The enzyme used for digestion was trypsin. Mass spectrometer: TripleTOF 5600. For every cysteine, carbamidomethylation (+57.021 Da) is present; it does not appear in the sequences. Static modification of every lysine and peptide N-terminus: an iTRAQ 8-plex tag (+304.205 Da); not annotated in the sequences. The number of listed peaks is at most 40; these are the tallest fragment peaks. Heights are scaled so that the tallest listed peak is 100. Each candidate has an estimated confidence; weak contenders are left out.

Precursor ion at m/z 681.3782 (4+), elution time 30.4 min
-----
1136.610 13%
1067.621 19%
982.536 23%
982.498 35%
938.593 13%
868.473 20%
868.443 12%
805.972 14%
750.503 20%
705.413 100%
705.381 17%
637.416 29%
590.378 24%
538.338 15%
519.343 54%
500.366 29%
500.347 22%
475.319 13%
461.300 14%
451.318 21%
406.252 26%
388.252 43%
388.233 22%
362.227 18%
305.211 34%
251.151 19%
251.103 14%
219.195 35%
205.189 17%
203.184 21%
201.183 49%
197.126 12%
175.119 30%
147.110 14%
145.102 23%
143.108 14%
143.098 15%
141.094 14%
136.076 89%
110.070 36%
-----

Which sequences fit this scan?
1. TLADYNIQKESTLHLVLR | confident

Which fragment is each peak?
y1+ 175.12 | y4+ 500.35 | y5+ 637.42 | y6+ 750.50 | y8+ 938.59 | y9+ 1067.62 | b1+ 406.25 | b2+ 519.34 | b3+ 590.38 | b4+ 705.41 | b5+ 868.47 | b6+ 982.50 | y11-NH3++ 805.97 | LH internal 251.15 | imm(H) 110.07 | imm(Y) 136.08 | whole tag 305.21

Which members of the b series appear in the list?
b1, b2, b3, b4, b5 and b6.